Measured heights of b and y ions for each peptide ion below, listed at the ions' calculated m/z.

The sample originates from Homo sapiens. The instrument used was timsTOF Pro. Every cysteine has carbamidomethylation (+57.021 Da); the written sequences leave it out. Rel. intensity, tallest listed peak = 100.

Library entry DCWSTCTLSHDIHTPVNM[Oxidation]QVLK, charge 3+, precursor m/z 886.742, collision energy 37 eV
mz[260.197] = 61 (y2)
mz[276.065] = 67 (b2)
mz[462.144] = 38 (b3)
mz[472.765] = 78 (y8(2+))
mz[487.324] = 74 (y4)
mz[549.176] = 100 (b4)
mz[591.819] = 63 (y10(2+))
mz[648.361] = 96 (y11(2+))
mz[650.224] = 44 (b5)
mz[705.874] = 53 (y12(2+))
mz[748.402] = 20 (y6)
mz[774.404] = 42 (y13(2+))
mz[807.327] = 43 (b13(2+))
mz[817.920] = 34 (y14(2+))
mz[857.851] = 48 (b14(2+))
mz[874.462] = 42 (y15(2+))
mz[944.523] = 36 (y8)
mz[1005.001] = 49 (y17(2+))
mz[1045.571] = 57 (y9)
mz[1055.525] = 59 (y18(2+))
mz[1099.041] = 48 (y19(2+))
mz[1150.480] = 44 (b19(2+))
mz[1182.630] = 9 (y10)
mz[1192.080] = 43 (y20(2+))
mz[1200.014] = 42 (b20(2+))
mz[1256.556] = 9 (b21(2+))
mz[1363.504] = 35 (b11)
mz[1410.741] = 17 (y12)
mz[1476.588] = 8 (b12)

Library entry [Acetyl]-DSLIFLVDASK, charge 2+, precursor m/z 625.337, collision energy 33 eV
mz[234.145] = 38 (y2)
mz[245.077] = 38 (b2)
mz[305.182] = 17 (y3)
mz[358.161] = 30 (b3)
mz[420.209] = 10 (y4)
mz[471.245] = 12 (b4)
mz[519.277] = 30 (y5)
mz[618.313] = 19 (b5)
mz[632.361] = 60 (y6)
mz[779.430] = 100 (y7)
mz[892.514] = 48 (y8)
mz[1005.598] = 6 (y9)

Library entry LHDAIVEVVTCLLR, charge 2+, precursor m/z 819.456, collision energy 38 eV
mz[251.150] = 33 (b2)
mz[288.203] = 13 (y2)
mz[366.177] = 50 (b3)
mz[401.287] = 26 (y3)
mz[437.214] = 80 (b4)
mz[550.298] = 100 (b5)
mz[561.318] = 28 (y4)
mz[649.367] = 50 (b6)
mz[662.365] = 40 (y5)
mz[761.434] = 43 (y6)
mz[778.409] = 39 (b7)
mz[860.502] = 48 (y7)
mz[877.478] = 20 (b8)
mz[976.546] = 35 (b9)
mz[989.545] = 19 (y8)
mz[1077.594] = 9 (b10)
mz[1088.613] = 22 (y9)
mz[1201.697] = 23 (y10)
mz[1272.734] = 3 (y11)
mz[1350.709] = 9 (b12)
mz[1387.761] = 8 (y12)
mz[1463.793] = 7 (b13)

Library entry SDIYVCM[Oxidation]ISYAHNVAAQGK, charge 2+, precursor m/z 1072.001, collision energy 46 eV
mz[316.150] = 34 (b3)
mz[332.193] = 100 (y3)
mz[403.230] = 79 (y4)
mz[474.267] = 48 (y5)
mz[479.214] = 79 (b4)
mz[573.336] = 88 (y6)
mz[578.282] = 55 (b5)
mz[687.378] = 44 (y7)
mz[738.313] = 30 (b6)
mz[824.437] = 79 (y8)
mz[885.348] = 31 (b7)
mz[895.474] = 55 (y9)
mz[1058.538] = 45 (y10)
mz[1085.464] = 17 (b9)
mz[1145.570] = 49 (y11)
mz[1570.667] = 13 (b13)
mz[1664.788] = 13 (y15)

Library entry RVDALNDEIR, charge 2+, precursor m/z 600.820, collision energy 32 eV
mz[288.203] = 78 (y2)
mz[371.204] = 73 (b3)
mz[417.246] = 52 (y3)
mz[442.241] = 30 (b4)
mz[532.273] = 5 (y4)
mz[555.325] = 26 (b5)
mz[646.315] = 14 (y5)
mz[669.368] = 36 (b6)
mz[759.400] = 28 (y6)
mz[784.395] = 100 (b7)
mz[830.437] = 58 (y7)
mz[913.437] = 81 (b8)
mz[945.464] = 20 (y8)
mz[1026.521] = 27 (b9)
mz[1044.532] = 11 (y9)

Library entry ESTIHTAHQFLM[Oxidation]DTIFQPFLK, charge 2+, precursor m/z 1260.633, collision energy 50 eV
mz[504.318] = 97 (y4)
mz[632.377] = 83 (y5)
mz[669.320] = 91 (b6)
mz[740.357] = 64 (b7)
mz[877.416] = 100 (b8)
mz[892.529] = 34 (y7)

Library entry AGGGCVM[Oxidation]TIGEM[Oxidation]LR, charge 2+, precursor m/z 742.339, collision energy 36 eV
mz[288.203] = 62 (y2)
mz[403.139] = 51 (b5)
mz[502.208] = 25 (b6)
mz[564.281] = 20 (y4)
mz[621.302] = 100 (y5)
mz[649.243] = 66 (b7)
mz[734.387] = 59 (y6)
mz[750.291] = 31 (b8)
mz[835.434] = 35 (y7)
mz[863.375] = 34 (b9)
mz[920.396] = 44 (b10)
mz[982.470] = 28 (y8)
mz[1049.439] = 47 (b11)
mz[1081.538] = 50 (y9)

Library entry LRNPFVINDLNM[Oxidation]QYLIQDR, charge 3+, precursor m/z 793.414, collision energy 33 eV
mz[290.146] = 50 (y2)
mz[364.216] = 58 (b6(2+))
mz[384.235] = 35 (b3)
mz[418.204] = 47 (y3)
mz[468.251] = 66 (y7(2+))
mz[477.780] = 36 (b8(2+))
mz[481.288] = 47 (b4)
mz[531.289] = 73 (y4)
mz[535.293] = 67 (b9(2+))
mz[541.769] = 52 (y8(2+))
mz[598.790] = 63 (y9(2+))
mz[628.357] = 60 (b5)
mz[644.373] = 63 (y5)
mz[648.857] = 58 (b11(2+))
mz[655.332] = 38 (y10(2+))
mz[712.846] = 48 (y11(2+))
mz[722.374] = 100 (b12(2+))
mz[727.425] = 85 (b6)
mz[769.867] = 54 (y12(2+))
mz[786.404] = 51 (b13(2+))
mz[807.436] = 60 (y6)
mz[826.409] = 24 (y13(2+))
mz[840.509] = 37 (b7)
mz[867.935] = 19 (b14(2+))
mz[924.477] = 71 (b15(2+))
mz[935.495] = 64 (y7)
mz[954.552] = 25 (b8)
mz[981.019] = 38 (b16(2+))
mz[998.004] = 45 (y16(2+))
mz[1055.025] = 27 (y17(2+))
mz[1069.579] = 33 (b9)
mz[1082.530] = 52 (y8)
mz[1102.562] = 38 (b18(2+))
mz[1133.076] = 14 (y18(2+))
mz[1182.663] = 21 (b10)
mz[1196.573] = 7 (y9)
mz[1296.706] = 19 (b11)
mz[1309.657] = 7 (y10)
mz[1424.684] = 22 (y11)

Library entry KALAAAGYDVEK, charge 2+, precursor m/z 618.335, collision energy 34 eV
mz[276.155] = 46 (y2)
mz[313.223] = 63 (b3)
mz[375.224] = 76 (y3)
mz[384.261] = 7 (b4)
mz[455.298] = 57 (b5)
mz[490.251] = 80 (y4)
mz[526.335] = 100 (b6)
mz[583.356] = 26 (b7)
mz[653.314] = 24 (y5)
mz[710.336] = 58 (y6)
mz[746.420] = 31 (b8)
mz[781.373] = 60 (y7)
mz[852.410] = 45 (y8)
mz[861.446] = 55 (b9)
mz[923.447] = 51 (y9)
mz[960.515] = 38 (b10)
mz[1036.531] = 18 (y10)
mz[1089.557] = 32 (b11)
mz[1107.568] = 29 (y11)

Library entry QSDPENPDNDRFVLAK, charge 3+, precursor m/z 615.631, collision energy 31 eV
mz[367.240] = 28 (y6(2+))
mz[428.178] = 40 (b4)
mz[430.302] = 24 (y4)
mz[481.775] = 32 (y8(2+))
mz[557.220] = 13 (b5)
mz[577.371] = 8 (y5)
mz[587.814] = 100 (y10(2+))
mz[644.836] = 33 (y11(2+))
mz[671.263] = 50 (b6)
mz[709.357] = 75 (y12(2+))
mz[733.472] = 23 (y6)
mz[757.884] = 100 (y13(2+))
mz[814.371] = 43 (b14(2+))
mz[815.397] = 44 (y14(2+))
mz[848.499] = 14 (y7)
mz[849.890] = 62 (b15(2+))
mz[858.913] = 18 (y15(2+))
mz[962.542] = 25 (y8)
mz[1077.569] = 27 (y9)
mz[1174.621] = 24 (y10)

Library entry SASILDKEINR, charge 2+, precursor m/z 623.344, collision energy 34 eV
mz[246.108] = 70 (b3)
mz[289.162] = 81 (y2)
mz[359.193] = 37 (b4)
mz[402.246] = 45 (y3)
mz[472.277] = 31 (b5)
mz[531.289] = 41 (y4)
mz[587.304] = 17 (b6)
mz[659.383] = 100 (y5)
mz[715.398] = 6 (b7)
mz[774.410] = 86 (y6)
mz[844.441] = 31 (b8)
mz[887.495] = 16 (y7)
mz[1000.579] = 48 (y8)
mz[1071.568] = 25 (b10)
mz[1087.611] = 7 (y9)

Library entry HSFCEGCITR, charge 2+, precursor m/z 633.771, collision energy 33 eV
mz[225.098] = 72 (b2)
mz[276.167] = 45 (y2)
mz[372.167] = 21 (b3)
mz[549.281] = 31 (y4)
mz[606.303] = 100 (y5)
mz[661.240] = 31 (b5)
mz[735.345] = 39 (y6)
mz[895.376] = 52 (y7)
mz[991.376] = 29 (b8)
mz[1042.444] = 20 (y8)
mz[1092.424] = 34 (b9)
mz[1129.476] = 57 (y9)

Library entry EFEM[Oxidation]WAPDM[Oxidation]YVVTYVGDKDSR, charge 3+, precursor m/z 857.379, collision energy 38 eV
mz[262.151] = 31 (y2)
mz[277.118] = 100 (b2)
mz[388.698] = 80 (y7(2+))
mz[406.161] = 83 (b3)
mz[505.273] = 79 (y4)
mz[520.754] = 87 (y9(2+))
mz[553.196] = 63 (b4)
mz[570.288] = 77 (y10(2+))
mz[620.300] = 31 (y5)
mz[677.321] = 50 (y6)
mz[739.276] = 80 (b5)
mz[774.872] = 80 (y13(2+))
mz[776.390] = 47 (y7)
mz[810.313] = 52 (b6)
mz[880.912] = 85 (y15(2+))
mz[916.430] = 100 (y16(2+))
mz[939.453] = 77 (y8)
mz[1009.470] = 45 (y17(2+))
mz[1040.501] = 13 (y9)
mz[1082.988] = 48 (y18(2+))
mz[1139.569] = 63 (y10)
mz[1169.428] = 15 (b9)
mz[1238.638] = 27 (y11)

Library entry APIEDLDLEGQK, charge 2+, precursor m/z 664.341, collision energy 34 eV
mz[282.181] = 39 (b3)
mz[332.193] = 100 (y3)
mz[411.224] = 32 (b4)
mz[461.235] = 35 (y4)
mz[526.251] = 43 (b5)
mz[574.320] = 23 (y5)
mz[639.335] = 15 (b6)
mz[689.346] = 31 (y6)
mz[754.362] = 5 (b7)
mz[802.430] = 28 (y7)
mz[867.446] = 38 (b8)
mz[917.457] = 41 (y8)
mz[996.488] = 21 (b9)
mz[1046.500] = 47 (y9)
mz[1159.584] = 33 (y10)
mz[1256.637] = 11 (y11)